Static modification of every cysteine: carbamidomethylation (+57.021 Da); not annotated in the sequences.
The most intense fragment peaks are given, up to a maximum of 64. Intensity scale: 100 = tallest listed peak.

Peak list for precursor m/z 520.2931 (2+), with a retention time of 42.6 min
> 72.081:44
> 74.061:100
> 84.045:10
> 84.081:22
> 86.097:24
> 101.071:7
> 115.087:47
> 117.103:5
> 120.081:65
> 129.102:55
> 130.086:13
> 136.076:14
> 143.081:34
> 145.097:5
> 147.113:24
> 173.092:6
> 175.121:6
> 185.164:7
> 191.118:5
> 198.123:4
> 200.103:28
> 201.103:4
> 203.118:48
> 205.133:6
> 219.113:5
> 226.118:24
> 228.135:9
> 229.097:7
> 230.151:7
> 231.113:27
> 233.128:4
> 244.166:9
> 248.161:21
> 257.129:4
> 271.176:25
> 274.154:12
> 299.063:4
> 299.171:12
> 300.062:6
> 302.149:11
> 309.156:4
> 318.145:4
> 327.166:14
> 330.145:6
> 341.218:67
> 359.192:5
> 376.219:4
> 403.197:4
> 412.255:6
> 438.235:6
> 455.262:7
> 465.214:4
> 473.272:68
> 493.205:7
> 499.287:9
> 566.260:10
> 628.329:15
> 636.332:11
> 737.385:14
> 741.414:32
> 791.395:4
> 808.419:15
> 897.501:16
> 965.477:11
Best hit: AAGVLESAPPK (confidence 0.99)
Chemical formula: C46H78N12O15
Calculated mass: 1038.5710 Da
Error: +0.7 ppm
Cleavages seen: 9 of 10
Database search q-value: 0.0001
Explained peaks: imm(V) = 72.081 | imm(E-H2O) = 84.045 | imm(K-NH3) = 84.081 | imm(L/I) = 86.097 | a2 = 115.087 | y1-H2O = 129.102 | y1-NH3 = 130.086 | b2 = 143.081 | y1 = 147.113 | b3 = 200.103 | internal AGV = 228.135 | y2 = 244.166 | a4 = 271.176 | b4 = 299.171 | y3 = 341.218 | b5 = 412.255 | y5 = 499.287 | b7 = 628.329 | y7 = 741.414 | y9 = 897.501

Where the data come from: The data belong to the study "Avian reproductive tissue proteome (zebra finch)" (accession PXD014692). The sample is from Taeniopygia guttata. Sample conditions: run type: fraction series; extract: RIPA buffer protein extract, SDS-PAGE in-gel tryptic digest. Proteins were digested with trypsin. The peptide ions were fragmented by HCD; the mass spectrometer was Q Exactive.